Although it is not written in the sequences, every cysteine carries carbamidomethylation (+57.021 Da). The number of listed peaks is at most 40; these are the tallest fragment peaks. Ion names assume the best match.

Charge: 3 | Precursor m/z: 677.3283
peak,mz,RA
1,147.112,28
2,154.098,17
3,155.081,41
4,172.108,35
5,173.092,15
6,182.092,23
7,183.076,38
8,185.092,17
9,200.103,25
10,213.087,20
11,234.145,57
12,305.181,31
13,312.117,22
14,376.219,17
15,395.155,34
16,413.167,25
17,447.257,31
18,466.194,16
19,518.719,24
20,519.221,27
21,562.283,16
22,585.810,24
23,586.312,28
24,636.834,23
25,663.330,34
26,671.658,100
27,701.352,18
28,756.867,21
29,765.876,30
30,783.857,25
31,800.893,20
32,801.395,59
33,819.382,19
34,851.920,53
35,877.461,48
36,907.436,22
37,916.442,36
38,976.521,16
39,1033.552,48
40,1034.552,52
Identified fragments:
| m/z | ion |
|---|---|
| 147.112 | y1 +K |
| 234.145 | y2 +S |
| 305.181 | y3 +A |
| 376.219 | y4 +A |
| 447.257 | y5 +A |
| 562.283 | y6 +D |
| 663.330 | y7 +T |
| 877.461 | y9 +TL |
| 976.521 | y10 +V |
| 1033.552 | y11 +G |
| 585.810 | y12++ +H |
| 800.893 | y16++ |
| 200.103 | b2 +QA |
| 756.867 | y15-NH3++ |
| 182.092 | b2-H2O |
| 183.076 | b2-NH3 |
| 312.117 | b3-NH3 |
| 413.167 | b4-NH3 |
| 518.719 | b10-H2O++ |
| 783.857 | b15-NH3++ |
| 172.108 | a2 |
| 671.658 | precursor-NH3+++ |
| 155.081 | TA-H2O internal |
| 173.092 | TA internal |
| 519.221 | b10-H2O++ isotope |
| 586.312 | y12++ isotope |
| 1034.552 | y11 isotope |
Proposed peptide: QAETAEETHGVTLTDAAASK (0.99)
Share of listed intensity explained: 71%
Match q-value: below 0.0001
Precursor neutral mass: 2028.963 Da
Residues whose order the peaks leave open: Q1-A2, E3-T4, A5-T8, T12-L13

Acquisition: This sample is of Amycolatopsis mediterranei S699 origin. Recorded for this sample: material: cells. The proteins were cleaved with trypsin. MS used: Q Exactive.